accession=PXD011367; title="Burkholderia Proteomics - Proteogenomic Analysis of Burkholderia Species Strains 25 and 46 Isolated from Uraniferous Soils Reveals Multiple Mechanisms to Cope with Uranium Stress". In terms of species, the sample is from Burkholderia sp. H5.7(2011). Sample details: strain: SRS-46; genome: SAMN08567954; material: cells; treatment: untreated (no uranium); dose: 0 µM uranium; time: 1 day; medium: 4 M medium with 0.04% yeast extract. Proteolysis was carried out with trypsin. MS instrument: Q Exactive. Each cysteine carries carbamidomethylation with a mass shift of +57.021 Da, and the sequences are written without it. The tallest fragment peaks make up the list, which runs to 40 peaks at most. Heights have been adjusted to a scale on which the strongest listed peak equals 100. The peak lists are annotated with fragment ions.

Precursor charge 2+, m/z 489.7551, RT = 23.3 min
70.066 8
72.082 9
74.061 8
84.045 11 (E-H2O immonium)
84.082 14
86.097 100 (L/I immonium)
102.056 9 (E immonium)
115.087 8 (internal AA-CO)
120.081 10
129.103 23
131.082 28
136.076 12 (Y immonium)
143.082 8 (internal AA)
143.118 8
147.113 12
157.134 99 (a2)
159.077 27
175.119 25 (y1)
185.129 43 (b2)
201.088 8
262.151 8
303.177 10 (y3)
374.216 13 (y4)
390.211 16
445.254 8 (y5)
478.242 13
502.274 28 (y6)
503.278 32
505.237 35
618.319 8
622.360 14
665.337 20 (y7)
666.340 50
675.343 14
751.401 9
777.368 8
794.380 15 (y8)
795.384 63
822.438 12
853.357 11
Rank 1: AIEYGAAGAR
ID confidence: very strong
Chemical formula: C42H67N13O14; Calculated mass: 977.4930 Da; Error: +2.7 ppm; Bond coverage: 7 of 9; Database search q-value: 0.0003